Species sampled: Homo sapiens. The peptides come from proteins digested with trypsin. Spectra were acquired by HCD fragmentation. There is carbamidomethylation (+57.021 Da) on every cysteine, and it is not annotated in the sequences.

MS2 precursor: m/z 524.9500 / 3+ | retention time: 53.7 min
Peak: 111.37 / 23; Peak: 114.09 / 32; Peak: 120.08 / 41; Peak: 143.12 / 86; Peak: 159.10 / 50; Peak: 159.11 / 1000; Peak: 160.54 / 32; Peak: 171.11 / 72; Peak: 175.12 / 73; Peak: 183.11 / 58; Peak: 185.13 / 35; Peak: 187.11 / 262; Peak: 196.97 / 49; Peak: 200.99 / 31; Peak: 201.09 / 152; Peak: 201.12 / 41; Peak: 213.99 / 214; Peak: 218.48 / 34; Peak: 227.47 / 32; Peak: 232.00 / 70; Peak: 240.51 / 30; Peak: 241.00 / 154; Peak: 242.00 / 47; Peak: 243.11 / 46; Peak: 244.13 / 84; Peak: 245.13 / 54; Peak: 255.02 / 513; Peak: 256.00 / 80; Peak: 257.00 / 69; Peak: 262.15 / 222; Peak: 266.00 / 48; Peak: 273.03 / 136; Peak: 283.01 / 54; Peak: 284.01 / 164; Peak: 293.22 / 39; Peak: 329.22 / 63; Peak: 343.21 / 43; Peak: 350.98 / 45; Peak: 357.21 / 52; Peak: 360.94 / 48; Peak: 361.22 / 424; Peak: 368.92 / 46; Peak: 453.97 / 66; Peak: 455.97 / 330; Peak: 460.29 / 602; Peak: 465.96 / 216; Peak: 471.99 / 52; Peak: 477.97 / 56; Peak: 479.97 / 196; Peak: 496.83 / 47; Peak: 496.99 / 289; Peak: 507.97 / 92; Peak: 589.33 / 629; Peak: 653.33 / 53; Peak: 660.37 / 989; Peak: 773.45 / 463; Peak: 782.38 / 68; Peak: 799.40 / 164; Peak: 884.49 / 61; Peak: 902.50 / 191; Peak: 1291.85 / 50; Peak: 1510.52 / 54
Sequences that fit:
1. SVGLANQELAEVVSR at M+1 90%
Molecular formula: C66H114N20O24
Protein: Arginase-2, mitochondrial (ARG2, P78540)
Protein's organism: Homo sapiens
Neutral mass: 1571.828 Da (M+1 peak)
Fragment matches:
internal-GL-CO 143.12
a2 159.11
internal-GL 171.11
y1 175.12
internal-LA 185.13
b2 187.11
internal-AE 201.09
internal-NQ 243.11
b3 244.13
y2-NH3 245.13
y2 262.15
a4 329.22
y3-H2O 343.21
b4 357.21
y3 361.22
y4 460.29
y5 589.33
b7-NH3 653.33
y6 660.37
y7 773.45
b8 799.40
y8 902.50